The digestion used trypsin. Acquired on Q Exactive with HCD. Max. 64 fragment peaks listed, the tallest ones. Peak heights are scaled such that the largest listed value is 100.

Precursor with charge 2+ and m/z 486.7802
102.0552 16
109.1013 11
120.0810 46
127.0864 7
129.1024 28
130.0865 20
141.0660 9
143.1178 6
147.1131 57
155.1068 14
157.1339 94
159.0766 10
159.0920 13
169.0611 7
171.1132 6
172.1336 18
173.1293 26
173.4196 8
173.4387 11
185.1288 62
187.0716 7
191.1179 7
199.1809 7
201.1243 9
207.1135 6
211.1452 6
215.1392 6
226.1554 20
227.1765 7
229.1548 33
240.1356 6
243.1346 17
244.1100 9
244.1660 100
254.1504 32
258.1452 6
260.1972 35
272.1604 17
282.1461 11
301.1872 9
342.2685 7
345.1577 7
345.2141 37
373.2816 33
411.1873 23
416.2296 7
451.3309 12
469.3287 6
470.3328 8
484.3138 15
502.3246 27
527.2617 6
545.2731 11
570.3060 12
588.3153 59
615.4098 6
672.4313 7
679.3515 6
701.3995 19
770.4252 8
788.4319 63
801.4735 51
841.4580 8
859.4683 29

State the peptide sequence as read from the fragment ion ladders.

Precursor: m/z 486.7802; charge: 2+; neutral mass: 971.546 Da.

y ladder as read from the C-terminus, with water plus a proton (19.018) as the base:
y1 147.1131: +128.0953 = K
y2 244.1660: +97.0529 = P
y3 345.2141: +101.0481 = T
y5 588.3153: +243.1012 = a gap that fits D + Q, or E + N, or G + W (order open)
y6 701.3995: +113.0842 = L/I
y7 788.4319: +87.0324 = S
y8 859.4683: +71.0364 = A
Subtracting the last y ion from MH+: 113.08 = L/I

b ladder, read from the N-terminal end, beginning with a proton (1.007):
b2 185.1288: +184.1215 = a gap that fits A + L/I (order open)
b3 272.1604: +87.0316 = S

Putting the steps together: LASL[gap 243.1012]TPK. This is not a full sequence. L stands for leucine or isoleucine, which have the same mass.

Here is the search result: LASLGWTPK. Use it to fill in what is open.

243.1012 = GW (calculated 243.101)
Whole peptide: calculated 971.544 Da, measured 971.546.

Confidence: 0.99
Explained peaks:
147.1131	y1 +K
244.1660	y2 +P
345.2141	y3 +T
588.3153	y5 +GW
701.3995	y6 +L
788.4319	y7 +S
859.4683	y8 +A
185.1288	b2 +LA
272.1604	b3 +S
129.1024	y1-H2O
130.0865	y1-NH3
226.1554	y2-H2O
570.3060	y5-H2O
770.4252	y7-H2O
841.4580	y8-H2O
254.1504	b3-H2O
157.1339	a2
141.0660	internal AS-H2O
143.1178	internal LG-CO
159.0766	internal AS
171.1132	internal LG
173.1293	internal SL-CO
201.1243	internal SL
240.1356	internal SLG-H2O
244.1100	internal GW
258.1452	internal SLG
345.1577	internal GWT
159.0920	imm W